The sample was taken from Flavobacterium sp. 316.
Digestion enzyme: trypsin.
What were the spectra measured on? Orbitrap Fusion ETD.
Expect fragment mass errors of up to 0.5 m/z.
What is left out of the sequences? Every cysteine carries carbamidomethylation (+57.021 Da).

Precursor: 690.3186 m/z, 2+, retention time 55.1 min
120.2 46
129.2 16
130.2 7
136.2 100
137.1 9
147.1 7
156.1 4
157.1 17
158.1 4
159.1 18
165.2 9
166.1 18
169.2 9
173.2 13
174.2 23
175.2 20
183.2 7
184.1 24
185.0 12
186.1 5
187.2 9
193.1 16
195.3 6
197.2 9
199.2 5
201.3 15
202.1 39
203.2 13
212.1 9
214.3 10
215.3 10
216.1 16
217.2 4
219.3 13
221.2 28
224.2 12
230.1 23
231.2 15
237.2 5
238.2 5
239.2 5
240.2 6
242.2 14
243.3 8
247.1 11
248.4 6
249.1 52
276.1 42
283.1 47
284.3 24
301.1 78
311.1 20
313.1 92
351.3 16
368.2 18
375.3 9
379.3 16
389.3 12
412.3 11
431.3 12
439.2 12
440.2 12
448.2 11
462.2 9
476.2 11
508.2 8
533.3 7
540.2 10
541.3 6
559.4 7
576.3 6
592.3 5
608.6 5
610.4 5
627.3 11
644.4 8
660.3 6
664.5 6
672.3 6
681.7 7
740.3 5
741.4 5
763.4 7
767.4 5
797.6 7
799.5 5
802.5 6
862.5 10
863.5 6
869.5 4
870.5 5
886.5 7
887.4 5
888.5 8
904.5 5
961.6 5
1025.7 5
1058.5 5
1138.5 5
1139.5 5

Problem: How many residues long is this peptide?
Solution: Its length is 12 residues.

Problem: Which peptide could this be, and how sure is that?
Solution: NSVFQLSAGYM[+15.9949]F - near certain

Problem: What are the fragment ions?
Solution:
mz,ion
166.1,y1
313.1,y2
476.2,y3
533.3,y4
202.1,b2
301.1,b3
448.2,b4
576.3,b5
904.5,b9
184.1,b2-H2O
283.1,b3-H2O
431.3,b4-NH3
559.4,b5-NH3
672.3,b6-NH3
886.5,b9-H2O
174.2,a2
120.2,immonium F
136.2,immonium Y

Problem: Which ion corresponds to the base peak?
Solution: That's immonium Y at m/z 136.2, in other words the immonium ion of tyrosine.

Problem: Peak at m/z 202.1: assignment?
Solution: It is b2 at m/z 202.1: the first 2 residues (NS), charge 1+.

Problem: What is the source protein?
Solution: Outer membrane protein beta-barrel domain-containing protein (BB050_02377, A0AAC9D0F6, Flavobacterium anhuiense), residues 175 to 186.

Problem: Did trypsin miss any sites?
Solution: There are none.